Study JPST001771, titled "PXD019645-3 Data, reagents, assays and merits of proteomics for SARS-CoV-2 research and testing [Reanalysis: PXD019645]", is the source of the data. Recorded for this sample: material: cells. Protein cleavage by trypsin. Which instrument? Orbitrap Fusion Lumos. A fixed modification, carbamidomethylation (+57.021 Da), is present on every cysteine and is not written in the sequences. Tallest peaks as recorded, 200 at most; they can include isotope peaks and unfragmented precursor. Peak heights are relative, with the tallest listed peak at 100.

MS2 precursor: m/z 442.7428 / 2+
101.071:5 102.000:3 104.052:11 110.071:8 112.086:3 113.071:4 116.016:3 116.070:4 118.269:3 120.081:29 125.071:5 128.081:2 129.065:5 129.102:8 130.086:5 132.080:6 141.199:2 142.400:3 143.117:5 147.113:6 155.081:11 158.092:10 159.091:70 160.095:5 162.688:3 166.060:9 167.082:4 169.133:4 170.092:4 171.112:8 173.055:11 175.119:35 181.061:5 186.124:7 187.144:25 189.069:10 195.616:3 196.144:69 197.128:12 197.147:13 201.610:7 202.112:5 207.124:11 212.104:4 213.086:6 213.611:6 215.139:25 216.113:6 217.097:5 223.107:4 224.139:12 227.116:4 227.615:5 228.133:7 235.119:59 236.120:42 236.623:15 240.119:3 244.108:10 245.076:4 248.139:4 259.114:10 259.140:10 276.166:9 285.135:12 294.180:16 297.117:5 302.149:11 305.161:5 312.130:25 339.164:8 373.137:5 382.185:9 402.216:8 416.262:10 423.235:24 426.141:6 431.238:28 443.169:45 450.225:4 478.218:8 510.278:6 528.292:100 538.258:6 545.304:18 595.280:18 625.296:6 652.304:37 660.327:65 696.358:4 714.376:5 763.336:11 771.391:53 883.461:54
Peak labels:
147.113 → y1 +K
294.180 → y2 +F
431.238 → y3 +H
528.292 → y4 +P
714.376 → y5 +W
771.391 → y6 +G
171.112 → b2 +IG
129.102 → y1-H2O
130.086 → y1-NH3
510.278 → y4-H2O
143.117 → a2
382.185 → internal-PHF
478.218 → internal-GWPH
110.071 → imm. H
120.081 → imm. F
159.091 → imm. W
160.095 → imm. W iso1
Rank 1: IGWPHFK (0.99)
Modified residues: none; Molecular formula: C45H61N11O8; Theoretical neutral mass: 883.4705 Da; Precursor mass error: +0.7 ppm; Backbone bonds with an ion: 6 of 6; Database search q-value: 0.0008; Measured neutral mass: 883.471 Da; Residues the ladder does not order: none